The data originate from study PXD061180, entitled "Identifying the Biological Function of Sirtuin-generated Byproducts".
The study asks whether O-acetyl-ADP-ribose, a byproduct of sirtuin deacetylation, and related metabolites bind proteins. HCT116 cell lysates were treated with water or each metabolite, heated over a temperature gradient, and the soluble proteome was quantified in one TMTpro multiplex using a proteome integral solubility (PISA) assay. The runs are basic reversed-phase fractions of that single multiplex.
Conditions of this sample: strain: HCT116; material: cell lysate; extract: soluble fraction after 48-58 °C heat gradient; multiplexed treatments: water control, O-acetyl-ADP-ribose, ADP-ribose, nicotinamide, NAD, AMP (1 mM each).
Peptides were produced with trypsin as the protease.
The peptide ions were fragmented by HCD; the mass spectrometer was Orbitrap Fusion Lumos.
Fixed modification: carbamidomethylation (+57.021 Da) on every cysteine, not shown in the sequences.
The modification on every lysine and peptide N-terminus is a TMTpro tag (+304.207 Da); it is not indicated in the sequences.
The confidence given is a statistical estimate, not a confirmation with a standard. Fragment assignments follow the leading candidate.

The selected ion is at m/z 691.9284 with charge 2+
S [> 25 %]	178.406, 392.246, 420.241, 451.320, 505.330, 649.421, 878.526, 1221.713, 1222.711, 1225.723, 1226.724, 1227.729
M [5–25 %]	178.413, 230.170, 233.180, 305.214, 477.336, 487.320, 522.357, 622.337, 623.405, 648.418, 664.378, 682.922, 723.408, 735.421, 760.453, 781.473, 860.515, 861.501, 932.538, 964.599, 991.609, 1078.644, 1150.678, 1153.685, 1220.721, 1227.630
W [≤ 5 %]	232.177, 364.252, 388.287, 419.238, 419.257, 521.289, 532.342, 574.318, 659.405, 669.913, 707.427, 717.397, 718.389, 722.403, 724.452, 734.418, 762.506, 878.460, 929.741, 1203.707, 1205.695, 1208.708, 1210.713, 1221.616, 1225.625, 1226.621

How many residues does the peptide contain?
Its length is 8 residues.

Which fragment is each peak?
305.214 is tag ion, 364.252 is a1, 392.246 is b1, 451.320 is y1, 477.336 is a2, 487.320 is b2-H2O, 505.330 is b2, 522.357 is y2, 623.405 is y3, 659.405 is b4, 682.922 is prec-H2O(2+), 707.427 is y4-NH3, 724.452 is y4, 760.453 is b5, 781.473 is y5, 860.515 is y6-H2O, 861.501 is b6, 878.526 is y6, 932.538 is b7, 991.609 is y7

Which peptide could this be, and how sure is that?
SLPGTTAK [99%]

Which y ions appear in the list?
y1, y2, y3, y4, y5, y6 and y7.

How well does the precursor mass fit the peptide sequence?
The error is -0.3 ppm, given a calculated m/z of 691.9286.